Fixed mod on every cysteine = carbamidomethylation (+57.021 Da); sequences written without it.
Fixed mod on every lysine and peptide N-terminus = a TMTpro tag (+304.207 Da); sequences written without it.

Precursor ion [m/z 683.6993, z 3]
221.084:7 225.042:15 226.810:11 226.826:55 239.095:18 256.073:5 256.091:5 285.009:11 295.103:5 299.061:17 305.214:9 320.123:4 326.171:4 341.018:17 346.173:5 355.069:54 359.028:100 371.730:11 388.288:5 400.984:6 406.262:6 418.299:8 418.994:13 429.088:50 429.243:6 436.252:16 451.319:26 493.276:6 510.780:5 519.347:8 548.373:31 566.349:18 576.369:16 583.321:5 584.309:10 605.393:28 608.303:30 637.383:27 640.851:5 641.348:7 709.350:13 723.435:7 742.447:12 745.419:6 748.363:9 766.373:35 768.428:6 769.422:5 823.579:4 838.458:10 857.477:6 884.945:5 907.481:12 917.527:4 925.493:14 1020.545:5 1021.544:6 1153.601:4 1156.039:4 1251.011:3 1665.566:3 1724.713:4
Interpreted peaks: 305.214 is whole tag, 320.123 is internal GFN(+0.98), 406.262 is b1, 451.319 is y1, 519.347 is b2, 548.373 is a3, 566.349 is y2, 576.369 is b3, 637.383 is y3, 723.435 is b4, 768.428 is y4, 838.458 is b5, 907.481 is b6-18, 925.493 is b6, 1021.544 is b7-17, 1153.601 is b8
Assignment: TLGFN(+0.98)SLDQMADK, probability 99%
PTMs: deamidation on N5; Monoisotopic mass: 2048.0745 Da; Error: +0.7 ppm; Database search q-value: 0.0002; Protein's organism: Bdellovibrio bacteriovorus; Order taken from the database: L7-D8

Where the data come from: The proteins underwent trypsin digestion. The experiment used Orbitrap Fusion Lumos as its mass spectrometer.